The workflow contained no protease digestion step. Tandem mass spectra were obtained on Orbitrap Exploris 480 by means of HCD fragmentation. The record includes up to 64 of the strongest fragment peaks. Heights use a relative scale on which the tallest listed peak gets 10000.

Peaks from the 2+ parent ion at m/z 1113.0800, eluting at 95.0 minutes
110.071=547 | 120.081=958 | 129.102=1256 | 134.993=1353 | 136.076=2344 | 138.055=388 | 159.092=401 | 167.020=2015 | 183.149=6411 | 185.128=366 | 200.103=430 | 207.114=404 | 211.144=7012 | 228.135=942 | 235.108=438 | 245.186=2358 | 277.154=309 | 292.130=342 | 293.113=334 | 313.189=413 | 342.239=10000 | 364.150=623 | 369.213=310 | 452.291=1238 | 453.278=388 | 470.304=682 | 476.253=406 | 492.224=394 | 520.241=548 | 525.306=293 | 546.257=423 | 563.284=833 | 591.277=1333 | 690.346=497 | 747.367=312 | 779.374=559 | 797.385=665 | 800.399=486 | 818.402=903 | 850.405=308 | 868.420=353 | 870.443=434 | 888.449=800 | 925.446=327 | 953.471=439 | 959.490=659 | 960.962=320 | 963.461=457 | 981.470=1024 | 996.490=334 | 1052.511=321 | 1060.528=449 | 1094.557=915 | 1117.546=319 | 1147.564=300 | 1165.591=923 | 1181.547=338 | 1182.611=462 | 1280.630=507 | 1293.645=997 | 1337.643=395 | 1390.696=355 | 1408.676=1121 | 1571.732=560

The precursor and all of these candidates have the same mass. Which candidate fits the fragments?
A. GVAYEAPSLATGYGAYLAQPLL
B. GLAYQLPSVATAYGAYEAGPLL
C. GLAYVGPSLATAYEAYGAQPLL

Answer: A
How many b and y ions match? 14 for A, 3 for B and 3 for C.

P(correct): 99%
What each peak is: 129.102 [a2], 136.076 [Y immonium], 228.135 [b3], 245.186 [y2], 292.130 [int. YGA], 313.189 [int. LAQ], 342.239 [y3], 364.150 [int. AYE], 369.213 [int. APSL], 452.291 [y4-H2O], 453.278 [y4-NH3], 470.304 [y4], 476.253 [int. YLAQ], 520.241 [b5], 563.284 [a6], 591.277 [b6], 870.443 [b9-H2O], 888.449 [b9], 959.490 [b10], 1060.528 [b11], 1117.546 [b12], 1280.630 [b13], 1337.643 [b14], 1408.676 [b15], 1571.732 [b16]